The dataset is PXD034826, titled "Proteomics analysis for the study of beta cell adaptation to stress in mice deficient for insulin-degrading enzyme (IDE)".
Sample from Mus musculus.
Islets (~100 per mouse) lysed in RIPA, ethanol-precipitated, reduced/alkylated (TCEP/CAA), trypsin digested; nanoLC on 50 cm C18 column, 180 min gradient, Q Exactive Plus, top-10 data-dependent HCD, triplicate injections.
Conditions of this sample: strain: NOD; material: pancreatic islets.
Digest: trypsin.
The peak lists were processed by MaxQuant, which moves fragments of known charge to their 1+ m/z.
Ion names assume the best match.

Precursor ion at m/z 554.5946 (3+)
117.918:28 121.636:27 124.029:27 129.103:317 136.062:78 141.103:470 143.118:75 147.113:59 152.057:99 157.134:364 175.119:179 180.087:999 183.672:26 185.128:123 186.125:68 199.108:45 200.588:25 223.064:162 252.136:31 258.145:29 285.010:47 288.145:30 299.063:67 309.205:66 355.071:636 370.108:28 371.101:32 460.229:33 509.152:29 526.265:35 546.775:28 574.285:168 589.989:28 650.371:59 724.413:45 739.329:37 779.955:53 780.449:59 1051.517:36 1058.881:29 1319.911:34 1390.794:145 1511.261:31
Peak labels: [(147.113, "y1"), (574.285, "y5"), (1051.517, "y9"), (526.265, "y9^2"), (739.329, "y12^2"), (185.128, "b2"), (129.103, "y1-H2O"), (157.134, "a2")]
Peptide candidates:
* ALEC(+57.02)HPDKHPENSK (very likely)
Elemental formula: C69H108N22O24S; Calculated mass: 1660.7628 Da; Mass error: -0.5 ppm; Explained intensity: 23%; Protein's organism: Mus musculus; Observed mass: 1660.762 Da